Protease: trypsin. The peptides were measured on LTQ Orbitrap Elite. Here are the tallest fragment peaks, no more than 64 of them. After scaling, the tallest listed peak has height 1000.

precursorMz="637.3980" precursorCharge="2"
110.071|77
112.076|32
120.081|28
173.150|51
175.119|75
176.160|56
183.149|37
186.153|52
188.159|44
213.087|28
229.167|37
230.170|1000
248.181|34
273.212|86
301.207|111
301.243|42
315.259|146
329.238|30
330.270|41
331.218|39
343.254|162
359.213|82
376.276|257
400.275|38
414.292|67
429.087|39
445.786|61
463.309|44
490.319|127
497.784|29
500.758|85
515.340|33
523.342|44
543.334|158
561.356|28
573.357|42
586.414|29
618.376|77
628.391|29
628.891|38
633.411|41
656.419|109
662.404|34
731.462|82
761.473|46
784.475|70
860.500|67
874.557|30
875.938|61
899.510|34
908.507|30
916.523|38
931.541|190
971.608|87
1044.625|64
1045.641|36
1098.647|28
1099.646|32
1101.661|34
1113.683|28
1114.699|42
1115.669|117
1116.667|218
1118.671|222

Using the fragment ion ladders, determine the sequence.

A precursor at m/z 637.3980 with charge 2+ means a neutral mass of 1272.781 Da.

y ladder, read from the C-terminal end, beginning with water plus a proton (19.018):
y1 376.276: +357.258 = K(+229.16)
y2 490.319: +114.043 = N
y3 618.376: +128.057 = Q
y4 731.462: +113.086 = L/I
y5 860.500: +129.038 = E
y6 931.541: +71.041 = A
Delta (MH+ - last y): 342.25 = L/I with the terminal +229.16

b series read N-terminus first; origin at a proton (1.007):
b1 343.254: +342.247 = L/I with the terminal +229.16
b2 414.292: +71.038 = A
b3 543.334: +129.042 = E
b4 656.419: +113.085 = L/I
b5 784.475: +128.056 = Q
Difference between MH+ less water and the last b ion: 471.30 = a mass that would fit K(+229.16) + N

The matched peptide reads [+229.1629]-IAELQNK[+229.1629] and has a calculated mass of 1272.781 Da. The mass differences alone cannot distinguish L from I.

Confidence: confident, 99%
Labelled peaks: whole tag at 230.17, y1 at 376.28, y6 at 931.54, b1 at 343.25, b3 at 543.33, a1 at 315.26, y2 at 490.32, b4 at 656.42, y4 at 731.46, y3 at 618.38, b5 at 784.48, b2 at 414.29, y5 at 860.50, precursor-NH3 2+ at 628.89, a3 at 515.34, precursor-H2O 2+ at 628.39